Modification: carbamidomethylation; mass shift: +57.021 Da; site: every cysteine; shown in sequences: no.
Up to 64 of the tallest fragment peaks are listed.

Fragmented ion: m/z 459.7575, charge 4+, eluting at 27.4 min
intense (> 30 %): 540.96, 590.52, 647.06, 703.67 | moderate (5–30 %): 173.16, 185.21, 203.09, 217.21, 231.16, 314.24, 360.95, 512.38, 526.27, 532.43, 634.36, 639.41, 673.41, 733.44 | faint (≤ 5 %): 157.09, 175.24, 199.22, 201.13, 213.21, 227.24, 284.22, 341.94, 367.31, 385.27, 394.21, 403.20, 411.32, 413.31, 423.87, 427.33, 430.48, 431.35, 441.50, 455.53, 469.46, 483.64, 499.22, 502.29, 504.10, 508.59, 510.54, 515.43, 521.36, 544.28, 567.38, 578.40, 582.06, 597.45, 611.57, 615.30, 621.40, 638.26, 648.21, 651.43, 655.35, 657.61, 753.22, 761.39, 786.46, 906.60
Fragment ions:
540.96: y11(2+)
590.52: y12(2+)
647.06: y13(2+)
703.67: y14(2+)
512.38: y10(2+)
360.95: y11(3+)
639.41: b6-H2O
526.27: b5-H2O
203.09: a2
231.16: b2
544.28: b5
157.09: y1-H2O
284.22: y5(2+)
567.38: y5
Proposed peptides:
1. TETVLLVGGGGREHAIAR	99%
Modified residues: none
Formula: C78H134N26O25
Monoisotopic mass: 1835.0013 Da
Precursor mass error: -0.2 ppm
Bonds covered: 7 of 17
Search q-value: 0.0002
Neutral mass: 1835.001 Da
Order not shown by the fragments: T1-E2, T3-V4, G9-E13, H14-R18

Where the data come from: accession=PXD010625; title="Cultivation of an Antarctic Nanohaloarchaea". Cell pellet bead-beaten in RIPA buffer; proteins separated on 3-8% Tris-acetate gel, silver-stained, sliced by size range, reduced, alkylated, trypsin-digested in gel; nanoLC-MS/MS on Orbitrap Fusion Lumos. Sample details: run type: fraction series; organism: Candidatus Nanohaloarchaeum antarcticus with Halorubrum lacusprofundi (enrichment co-culture); material: cells (whole cell protein extract); extract: SDS-PAGE gel slice, in-gel trypsin digest; fraction: gel slice 52-95 kDa. Digestion enzyme: trypsin. Instrument: Orbitrap Fusion Lumos. Fragment tolerance: 0.5 m/z.